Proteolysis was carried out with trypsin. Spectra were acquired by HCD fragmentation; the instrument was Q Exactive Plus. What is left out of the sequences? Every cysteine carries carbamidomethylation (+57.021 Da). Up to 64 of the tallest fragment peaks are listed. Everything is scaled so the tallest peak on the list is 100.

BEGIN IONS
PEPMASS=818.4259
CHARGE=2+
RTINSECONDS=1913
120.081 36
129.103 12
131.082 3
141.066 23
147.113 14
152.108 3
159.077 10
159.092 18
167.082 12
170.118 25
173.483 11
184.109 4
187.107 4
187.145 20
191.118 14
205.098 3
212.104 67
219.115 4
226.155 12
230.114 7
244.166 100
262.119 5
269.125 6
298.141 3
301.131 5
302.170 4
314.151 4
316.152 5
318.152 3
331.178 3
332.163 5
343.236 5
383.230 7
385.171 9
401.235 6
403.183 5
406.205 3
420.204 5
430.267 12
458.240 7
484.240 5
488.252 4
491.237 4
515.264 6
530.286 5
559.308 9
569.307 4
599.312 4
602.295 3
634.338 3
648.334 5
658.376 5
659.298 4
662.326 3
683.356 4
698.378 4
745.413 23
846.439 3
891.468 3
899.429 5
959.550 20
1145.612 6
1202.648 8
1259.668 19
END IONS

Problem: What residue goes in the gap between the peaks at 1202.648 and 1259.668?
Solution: Here the gap is 57.020, a match for glycine (G) with its residue mass of 57.021.

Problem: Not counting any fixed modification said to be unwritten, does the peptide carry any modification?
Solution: Yes: hydroxyisobutyrylation on K8.

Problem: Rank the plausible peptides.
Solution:
1) GTAFGGWK(+86.04)SVESVPK 90%

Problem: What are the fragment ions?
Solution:
244.166: y2
212.104: b3-H2O
120.081: Imm-F
141.066: b2-H2O
745.413: y7
959.550: y8
1259.668: y11
159.092: Imm-W
147.113: y1
191.118: int AF-CO
226.155: y2-H2O
129.103: y1-H2O
430.267: y4
159.077: b2
559.308: y5
1202.648: y10
458.240: int GWK(+86.04)
230.114: b3
515.264: int GGWK(+86.04)
1145.612: y9
658.376: y6
343.236: y3
262.119: int FGG
316.152: int SVE
530.286: int K(+86.04)SVE
301.131: int GGW
403.183: int SVES
219.115: int AF
659.298: b7-H2O
488.252: int WK(+86.04)S
302.170: int K(+86.04)S
187.107: int SV
298.141: int SVE-H2O
205.098: int FG
131.082: a2

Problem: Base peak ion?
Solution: m/z 244.166, ion y2, the last 2 residues (PK), charge 1+.

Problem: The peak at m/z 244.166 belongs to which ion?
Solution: That peak, m/z 244.166, is y2: the last 2 residues (PK), charge 1+.

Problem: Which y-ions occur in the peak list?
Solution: y1, y2, y3, y4, y5, y6, y7, y8, y9, y10 and y11.

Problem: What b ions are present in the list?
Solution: b2 and b3.